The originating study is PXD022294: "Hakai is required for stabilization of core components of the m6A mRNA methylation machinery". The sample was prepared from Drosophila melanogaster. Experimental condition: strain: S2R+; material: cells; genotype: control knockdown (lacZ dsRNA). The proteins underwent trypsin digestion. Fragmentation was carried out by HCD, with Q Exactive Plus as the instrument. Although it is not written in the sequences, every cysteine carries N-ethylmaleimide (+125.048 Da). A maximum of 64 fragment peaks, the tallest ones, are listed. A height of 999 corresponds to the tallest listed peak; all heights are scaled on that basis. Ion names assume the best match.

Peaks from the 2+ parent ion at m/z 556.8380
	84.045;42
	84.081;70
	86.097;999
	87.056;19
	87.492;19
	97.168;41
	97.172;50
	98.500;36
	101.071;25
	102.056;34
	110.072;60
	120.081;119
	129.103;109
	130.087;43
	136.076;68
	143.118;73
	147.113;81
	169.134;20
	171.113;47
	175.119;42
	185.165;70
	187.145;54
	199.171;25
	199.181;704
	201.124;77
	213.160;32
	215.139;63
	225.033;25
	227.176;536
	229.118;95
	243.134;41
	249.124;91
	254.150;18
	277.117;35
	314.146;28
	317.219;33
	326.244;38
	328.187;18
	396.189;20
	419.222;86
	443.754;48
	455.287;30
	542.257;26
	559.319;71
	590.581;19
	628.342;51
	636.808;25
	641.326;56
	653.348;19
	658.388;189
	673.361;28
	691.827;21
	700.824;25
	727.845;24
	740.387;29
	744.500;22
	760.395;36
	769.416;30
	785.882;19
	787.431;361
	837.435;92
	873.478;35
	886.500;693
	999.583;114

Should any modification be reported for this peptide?
Nope.

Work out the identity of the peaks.
147.113: y1 +K | 317.219: y3 +AV | 559.319: y5 +NQ | 658.388: y6 +V | 787.431: y7 +E | 886.500: y8 +V | 443.754: y8++ | 999.583: y9 +L | 227.176: b2 +IL | 326.244: b3 +V | 455.287: b4 +E | 129.103: y1-H2O | 130.087: y1-NH3 | 769.416: y7-H2O | 199.181: a2 | 143.118: internal AV-CO | 171.113: internal AV | 185.165: internal LV-CO | 201.124: internal VE-CO | 213.160: internal LV | 229.118: internal VE | 314.146: internal NQA | 328.187: internal VEV | 84.045: imm(E-H2O) | 84.081: imm(K-NH3) | 86.097: imm(L/I) | 87.056: imm(N) | 101.071: imm(Q) | 102.056: imm(E)

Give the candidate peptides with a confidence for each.
- ILVEVNQAVK, probability 0.99

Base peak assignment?
The ion at m/z 86.097 is imm(L/I), corresponding to the immonium ion of leucine or isoleucine.

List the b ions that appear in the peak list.
b2, b3 and b4.

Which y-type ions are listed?
y1, y3, y5, y6, y7, y8 and y9.

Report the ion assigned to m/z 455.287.
Assignment for m/z 455.287: b4, i.e. the first 4 residues (ILVE), charge 1+.